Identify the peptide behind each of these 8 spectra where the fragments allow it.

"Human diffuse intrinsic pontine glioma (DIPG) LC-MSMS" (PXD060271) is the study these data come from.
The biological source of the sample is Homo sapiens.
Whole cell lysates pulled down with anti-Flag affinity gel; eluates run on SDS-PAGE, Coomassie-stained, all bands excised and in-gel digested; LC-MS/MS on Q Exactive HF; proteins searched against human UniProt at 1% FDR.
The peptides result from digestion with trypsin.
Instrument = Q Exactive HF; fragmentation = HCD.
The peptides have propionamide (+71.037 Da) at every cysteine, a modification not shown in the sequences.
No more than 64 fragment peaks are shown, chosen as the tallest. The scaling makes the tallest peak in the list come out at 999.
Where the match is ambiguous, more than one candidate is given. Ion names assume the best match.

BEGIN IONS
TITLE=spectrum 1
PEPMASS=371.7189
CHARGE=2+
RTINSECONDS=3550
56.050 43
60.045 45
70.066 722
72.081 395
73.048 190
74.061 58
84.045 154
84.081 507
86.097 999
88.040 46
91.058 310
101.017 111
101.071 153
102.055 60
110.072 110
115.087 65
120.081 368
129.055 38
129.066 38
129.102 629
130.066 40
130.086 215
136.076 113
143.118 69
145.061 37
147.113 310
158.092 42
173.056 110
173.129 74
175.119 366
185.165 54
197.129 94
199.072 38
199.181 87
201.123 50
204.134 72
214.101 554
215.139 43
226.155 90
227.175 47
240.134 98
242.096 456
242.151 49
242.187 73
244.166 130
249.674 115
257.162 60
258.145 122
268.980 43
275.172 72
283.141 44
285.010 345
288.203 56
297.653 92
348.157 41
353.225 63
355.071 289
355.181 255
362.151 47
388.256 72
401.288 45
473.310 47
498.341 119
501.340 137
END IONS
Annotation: -
Candidates: not identified

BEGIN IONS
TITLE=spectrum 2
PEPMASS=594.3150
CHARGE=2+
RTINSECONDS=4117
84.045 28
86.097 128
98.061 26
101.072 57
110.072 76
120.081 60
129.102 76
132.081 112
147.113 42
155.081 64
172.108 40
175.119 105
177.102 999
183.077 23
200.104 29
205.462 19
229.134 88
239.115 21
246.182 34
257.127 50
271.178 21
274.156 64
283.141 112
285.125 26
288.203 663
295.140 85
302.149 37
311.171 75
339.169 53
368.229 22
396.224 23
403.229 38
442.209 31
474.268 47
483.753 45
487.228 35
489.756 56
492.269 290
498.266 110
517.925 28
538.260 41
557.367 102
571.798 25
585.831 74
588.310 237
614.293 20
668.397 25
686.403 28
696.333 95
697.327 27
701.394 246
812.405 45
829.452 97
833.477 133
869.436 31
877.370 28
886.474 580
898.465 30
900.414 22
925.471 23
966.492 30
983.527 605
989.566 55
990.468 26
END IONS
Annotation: -
Candidates: no peptide assigned

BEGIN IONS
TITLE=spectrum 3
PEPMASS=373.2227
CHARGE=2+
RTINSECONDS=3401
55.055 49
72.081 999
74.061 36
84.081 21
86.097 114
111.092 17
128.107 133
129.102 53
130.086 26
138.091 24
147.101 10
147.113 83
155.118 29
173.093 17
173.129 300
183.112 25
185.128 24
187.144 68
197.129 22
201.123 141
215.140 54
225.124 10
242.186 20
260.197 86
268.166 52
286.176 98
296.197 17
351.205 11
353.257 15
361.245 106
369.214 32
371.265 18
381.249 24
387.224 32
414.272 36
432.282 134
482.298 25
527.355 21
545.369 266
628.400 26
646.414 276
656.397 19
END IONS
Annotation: -
Candidates: unknown

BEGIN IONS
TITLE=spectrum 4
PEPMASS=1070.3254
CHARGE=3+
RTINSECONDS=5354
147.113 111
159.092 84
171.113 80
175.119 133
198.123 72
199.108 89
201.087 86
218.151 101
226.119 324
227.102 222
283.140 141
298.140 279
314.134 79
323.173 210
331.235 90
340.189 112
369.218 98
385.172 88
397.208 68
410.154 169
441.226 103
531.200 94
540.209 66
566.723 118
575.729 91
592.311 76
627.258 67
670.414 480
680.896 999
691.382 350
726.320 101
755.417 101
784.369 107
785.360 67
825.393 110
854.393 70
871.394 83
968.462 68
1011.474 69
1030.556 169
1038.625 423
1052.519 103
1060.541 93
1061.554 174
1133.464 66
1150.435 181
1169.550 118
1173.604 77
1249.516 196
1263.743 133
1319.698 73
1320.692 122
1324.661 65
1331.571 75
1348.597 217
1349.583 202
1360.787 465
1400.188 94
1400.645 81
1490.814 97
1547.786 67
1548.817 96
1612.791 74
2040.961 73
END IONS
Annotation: -
Candidates: not identified

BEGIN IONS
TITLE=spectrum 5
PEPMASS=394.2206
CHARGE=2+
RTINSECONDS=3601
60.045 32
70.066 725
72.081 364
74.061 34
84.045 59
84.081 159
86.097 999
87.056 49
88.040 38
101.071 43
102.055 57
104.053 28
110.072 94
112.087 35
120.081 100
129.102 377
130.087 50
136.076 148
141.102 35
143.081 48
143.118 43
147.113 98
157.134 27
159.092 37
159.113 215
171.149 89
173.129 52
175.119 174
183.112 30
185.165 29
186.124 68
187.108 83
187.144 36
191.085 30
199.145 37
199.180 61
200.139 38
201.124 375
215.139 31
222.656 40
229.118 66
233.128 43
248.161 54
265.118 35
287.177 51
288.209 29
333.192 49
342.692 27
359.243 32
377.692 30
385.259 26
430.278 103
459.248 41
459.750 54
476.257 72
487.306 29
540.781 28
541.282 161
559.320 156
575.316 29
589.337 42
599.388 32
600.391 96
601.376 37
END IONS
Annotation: [(86.10, "imm L/I"), (201.12, "a2"), (175.12, "y1"), (559.32, "y5"), (430.28, "y4"), (229.12, "b2"), (84.05, "imm E-H2O"), (102.06, "imm E"), (88.04, "a1"), (112.09, "imm R-NH3"), (359.24, "y3")]
Candidates: {"DLEAALR": "35%", "something else": "65%"}

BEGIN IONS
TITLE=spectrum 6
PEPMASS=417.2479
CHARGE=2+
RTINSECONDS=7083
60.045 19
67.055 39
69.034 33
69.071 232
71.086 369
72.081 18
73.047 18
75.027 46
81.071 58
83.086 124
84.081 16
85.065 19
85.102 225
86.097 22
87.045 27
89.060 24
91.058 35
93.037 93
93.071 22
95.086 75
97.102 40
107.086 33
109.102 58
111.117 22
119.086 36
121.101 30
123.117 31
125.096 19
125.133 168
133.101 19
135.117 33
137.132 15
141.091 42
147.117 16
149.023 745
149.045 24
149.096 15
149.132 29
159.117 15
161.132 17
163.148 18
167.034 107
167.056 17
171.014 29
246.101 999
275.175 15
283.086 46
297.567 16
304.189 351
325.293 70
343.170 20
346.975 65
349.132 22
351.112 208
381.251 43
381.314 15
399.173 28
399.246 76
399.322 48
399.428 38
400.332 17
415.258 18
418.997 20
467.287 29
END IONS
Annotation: -
Candidates: no confident match

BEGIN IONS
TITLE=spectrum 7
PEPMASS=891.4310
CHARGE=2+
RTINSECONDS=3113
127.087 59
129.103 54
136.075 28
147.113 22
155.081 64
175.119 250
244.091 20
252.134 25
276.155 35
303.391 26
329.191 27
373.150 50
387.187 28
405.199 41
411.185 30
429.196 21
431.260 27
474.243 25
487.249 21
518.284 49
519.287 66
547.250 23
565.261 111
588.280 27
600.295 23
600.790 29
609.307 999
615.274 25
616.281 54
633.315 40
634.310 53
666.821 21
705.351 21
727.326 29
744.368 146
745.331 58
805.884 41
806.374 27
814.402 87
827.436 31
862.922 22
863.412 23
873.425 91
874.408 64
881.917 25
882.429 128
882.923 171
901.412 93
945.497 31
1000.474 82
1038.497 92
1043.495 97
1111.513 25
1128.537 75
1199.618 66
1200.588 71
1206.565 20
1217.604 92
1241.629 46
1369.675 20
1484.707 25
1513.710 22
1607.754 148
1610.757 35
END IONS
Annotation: -
Candidates: none found

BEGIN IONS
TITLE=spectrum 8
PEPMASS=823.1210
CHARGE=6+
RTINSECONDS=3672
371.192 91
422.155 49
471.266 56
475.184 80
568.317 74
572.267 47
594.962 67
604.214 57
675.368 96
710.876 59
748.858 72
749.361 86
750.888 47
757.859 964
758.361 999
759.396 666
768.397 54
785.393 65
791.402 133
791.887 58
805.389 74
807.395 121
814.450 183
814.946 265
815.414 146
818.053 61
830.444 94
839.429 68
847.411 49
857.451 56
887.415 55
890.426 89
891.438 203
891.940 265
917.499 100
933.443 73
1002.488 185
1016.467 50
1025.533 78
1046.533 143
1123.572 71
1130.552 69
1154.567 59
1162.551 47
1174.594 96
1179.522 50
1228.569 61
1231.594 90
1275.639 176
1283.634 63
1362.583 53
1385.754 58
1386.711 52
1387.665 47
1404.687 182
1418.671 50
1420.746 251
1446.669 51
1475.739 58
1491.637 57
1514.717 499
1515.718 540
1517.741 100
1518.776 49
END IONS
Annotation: -
Candidates: unknown